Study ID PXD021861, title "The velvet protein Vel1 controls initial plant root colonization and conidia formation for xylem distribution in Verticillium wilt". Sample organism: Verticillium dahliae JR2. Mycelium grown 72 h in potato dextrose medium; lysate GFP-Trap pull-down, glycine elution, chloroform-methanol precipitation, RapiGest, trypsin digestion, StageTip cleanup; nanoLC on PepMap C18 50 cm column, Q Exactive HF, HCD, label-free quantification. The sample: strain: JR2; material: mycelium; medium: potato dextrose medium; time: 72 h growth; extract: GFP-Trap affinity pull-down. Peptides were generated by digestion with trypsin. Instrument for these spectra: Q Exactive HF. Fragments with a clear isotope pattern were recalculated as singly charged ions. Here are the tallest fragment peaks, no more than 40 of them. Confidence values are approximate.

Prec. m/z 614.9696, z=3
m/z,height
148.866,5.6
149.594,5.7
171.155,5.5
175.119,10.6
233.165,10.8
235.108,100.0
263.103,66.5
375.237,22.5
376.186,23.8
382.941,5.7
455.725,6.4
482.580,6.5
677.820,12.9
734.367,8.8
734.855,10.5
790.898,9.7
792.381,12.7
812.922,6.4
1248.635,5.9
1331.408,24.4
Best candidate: DFLLPSNIISQSDLSR, carrying a calcium ion in place of two protons (+37.947 Da) at an undetermined site 40%; else anything else 60%
Measured neutral mass: 1841.887 Da
Matched peaks: 175.119 (y1); 375.237 (y3); 677.820 (y12 2+); 734.367 (y13 2+); 790.898 (y14 2+); 263.103 (b2); 376.186 (b3); 235.108 (a2)